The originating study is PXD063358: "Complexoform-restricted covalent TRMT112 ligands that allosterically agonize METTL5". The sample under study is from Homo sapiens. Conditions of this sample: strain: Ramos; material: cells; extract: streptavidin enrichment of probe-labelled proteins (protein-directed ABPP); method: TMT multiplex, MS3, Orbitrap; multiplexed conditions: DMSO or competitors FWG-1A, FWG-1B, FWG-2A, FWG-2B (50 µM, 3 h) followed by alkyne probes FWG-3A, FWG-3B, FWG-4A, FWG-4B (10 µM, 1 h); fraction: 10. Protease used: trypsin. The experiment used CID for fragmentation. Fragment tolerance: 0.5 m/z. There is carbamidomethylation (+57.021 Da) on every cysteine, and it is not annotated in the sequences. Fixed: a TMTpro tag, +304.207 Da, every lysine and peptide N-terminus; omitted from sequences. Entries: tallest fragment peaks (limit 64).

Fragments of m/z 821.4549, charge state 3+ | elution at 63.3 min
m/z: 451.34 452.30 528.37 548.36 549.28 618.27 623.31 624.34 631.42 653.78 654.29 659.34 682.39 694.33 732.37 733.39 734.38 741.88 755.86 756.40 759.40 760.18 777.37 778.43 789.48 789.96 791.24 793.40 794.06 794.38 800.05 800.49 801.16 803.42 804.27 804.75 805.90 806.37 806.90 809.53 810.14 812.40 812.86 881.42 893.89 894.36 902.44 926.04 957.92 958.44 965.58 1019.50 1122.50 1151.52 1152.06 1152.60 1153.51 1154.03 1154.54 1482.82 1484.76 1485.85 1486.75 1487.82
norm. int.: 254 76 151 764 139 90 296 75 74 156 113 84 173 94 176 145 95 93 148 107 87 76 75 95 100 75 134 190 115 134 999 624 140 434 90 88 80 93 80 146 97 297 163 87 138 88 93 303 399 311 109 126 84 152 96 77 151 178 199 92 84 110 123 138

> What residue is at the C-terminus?
K (lysine).

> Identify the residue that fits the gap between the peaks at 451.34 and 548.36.
For a gap of 97.02, the match is proline (P), with residue mass 97.05.

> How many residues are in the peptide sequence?
13 residues in total.

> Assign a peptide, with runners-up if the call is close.
KTFSYAGFEM[Oxidation]QPK (99%)

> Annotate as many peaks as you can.
y1 451.34, y1+i 452.30, y2 548.36, y2+i 549.28, b5(2+) 618.27, b6(2+) 653.78, y3-17 659.34, b7(2+) 682.39, b8(2+) 755.86, y4-17 806.37, y11(2+) 812.86, b10(2+) 893.89, b11(2+) 957.92